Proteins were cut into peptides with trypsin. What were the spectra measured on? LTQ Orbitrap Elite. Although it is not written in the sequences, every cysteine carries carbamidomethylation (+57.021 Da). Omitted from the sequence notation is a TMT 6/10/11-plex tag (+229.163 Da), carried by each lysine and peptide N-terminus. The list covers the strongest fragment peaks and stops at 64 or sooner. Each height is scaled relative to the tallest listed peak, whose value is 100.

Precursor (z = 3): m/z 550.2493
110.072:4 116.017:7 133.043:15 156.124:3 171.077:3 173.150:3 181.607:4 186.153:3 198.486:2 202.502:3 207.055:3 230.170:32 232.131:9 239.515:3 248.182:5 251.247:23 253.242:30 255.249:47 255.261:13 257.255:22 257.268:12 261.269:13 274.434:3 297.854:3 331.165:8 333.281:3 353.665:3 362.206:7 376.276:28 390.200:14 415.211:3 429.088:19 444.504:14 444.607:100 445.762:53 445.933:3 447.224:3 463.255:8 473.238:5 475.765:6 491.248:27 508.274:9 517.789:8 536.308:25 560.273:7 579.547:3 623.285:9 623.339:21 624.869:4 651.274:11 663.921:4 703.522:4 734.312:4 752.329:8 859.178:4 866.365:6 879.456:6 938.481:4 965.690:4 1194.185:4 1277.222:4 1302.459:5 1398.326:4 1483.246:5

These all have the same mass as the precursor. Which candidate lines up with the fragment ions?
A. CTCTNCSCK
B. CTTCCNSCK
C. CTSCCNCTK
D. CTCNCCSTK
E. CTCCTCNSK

Answer: A
Count of matched b and y ions: 8 for A, 6 for B, 3 for C, 4 for D and 4 for E.

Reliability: 0.99
Annotation: immonium C(cam) = 133.043; tag ion = 230.170; a(1) = 362.206; y(1) = 376.276; b(1) = 390.200; a(2) = 463.255; b(2)-H2O = 473.238; b(2) = 491.248; y(2) = 536.308; a(3) = 623.285; y(3) = 623.339; b(3) = 651.274; b(4)-H2O = 734.312; b(4) = 752.329; b(5) = 866.365